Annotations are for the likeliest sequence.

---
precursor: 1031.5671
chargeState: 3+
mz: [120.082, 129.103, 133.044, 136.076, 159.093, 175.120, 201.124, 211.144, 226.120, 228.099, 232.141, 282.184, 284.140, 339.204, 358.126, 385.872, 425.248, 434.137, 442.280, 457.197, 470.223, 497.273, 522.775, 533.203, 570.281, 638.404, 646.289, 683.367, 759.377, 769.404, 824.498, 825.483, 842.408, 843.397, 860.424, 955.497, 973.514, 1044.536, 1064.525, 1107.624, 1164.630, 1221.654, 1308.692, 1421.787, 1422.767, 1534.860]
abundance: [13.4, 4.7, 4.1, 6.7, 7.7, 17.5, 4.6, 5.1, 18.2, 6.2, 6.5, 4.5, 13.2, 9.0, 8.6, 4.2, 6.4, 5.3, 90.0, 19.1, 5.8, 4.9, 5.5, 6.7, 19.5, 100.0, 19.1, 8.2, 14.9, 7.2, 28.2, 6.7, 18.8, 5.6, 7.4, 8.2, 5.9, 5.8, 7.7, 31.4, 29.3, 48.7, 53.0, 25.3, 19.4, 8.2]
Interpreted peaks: y1 +R at 175.120, y2 +G at 232.141, y4 +PL at 442.280, y6 +PV at 638.404, y7 +W at 824.498, y9 +PW at 1107.624, y10 +G at 1164.630, y11 +G at 1221.654, y12 +S at 1308.692, y13 +L at 1421.787, y14 +L at 1534.860, b5 at 533.203, b6 +I at 646.289, b7 +L at 759.377, b8 +T at 860.424, b9 +I at 973.514, b10 +A at 1044.536, y4-NH3 at 425.248, y8-NH3^2 at 497.273, b8-H2O at 842.408, b9-H2O at 955.497, int IS at 201.124, int PL at 211.144, int PW at 284.140, int SC(cam)AD at 434.137, int PWW at 470.223, imm(C(cam)) at 133.044, imm(W) at 159.093
Leading candidate: VSC(cam)ADILTIASQISVLLSGGPWWPVPLGR - leaning; alternatively VSC(cam)ADIITIASQISVLLSGGPWWPVPLGR - doubtful
The sequence fits with Ile and with Leu.
Precursor neutral mass: 3091.679 Da

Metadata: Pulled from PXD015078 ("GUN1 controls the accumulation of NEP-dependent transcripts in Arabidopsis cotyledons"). Material from Arabidopsis thaliana was analysed. Sample details: strain: Col-0; genotype: wild type; material: seedlings (cotyledons); treatment: lincomycin; time: 6 days after sowing; extract: soluble protein fraction. Enzymatic digestion was performed using trypsin. Spectrometer: Q Exactive.